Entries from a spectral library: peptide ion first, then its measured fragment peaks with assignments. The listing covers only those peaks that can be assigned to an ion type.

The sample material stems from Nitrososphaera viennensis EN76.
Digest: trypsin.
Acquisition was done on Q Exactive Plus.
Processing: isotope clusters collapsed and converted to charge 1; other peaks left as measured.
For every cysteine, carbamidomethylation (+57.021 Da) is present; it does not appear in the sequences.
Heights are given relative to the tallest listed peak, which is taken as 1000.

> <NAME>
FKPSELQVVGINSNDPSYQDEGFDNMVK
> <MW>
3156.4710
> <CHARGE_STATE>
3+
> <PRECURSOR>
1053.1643
# Ion m/z,Relative,Ion
1959.82,43,y17
1845.76,49,y16
1644.70,41,y14
1628.83,195,b15
1529.66,1000,y13
1512.64,53,y13-NH3
1511.65,51,y13-H2O
1432.61,136,y12
1345.57,175,y11
1312.73,50,b12
1198.68,173,b11
1182.51,225,y10
1165.49,138,y10-NH3
1085.60,133,b10
1028.58,241,b9
939.42,147,y8
929.51,181,b8
830.44,107,b7
810.38,191,y7
702.38,40,b6
654.35,162,int PSELQV
606.29,81,y5
591.24,50,int PSYQD
555.28,118,int PSELQ
491.26,107,y4
476.21,40,int PSYQ
431.15,103,int NSND
427.22,75,int PSEL
377.22,32,y3
314.13,41,int PSE
276.17,115,b2
246.18,64,y2
$$$$
Confidence: 0.99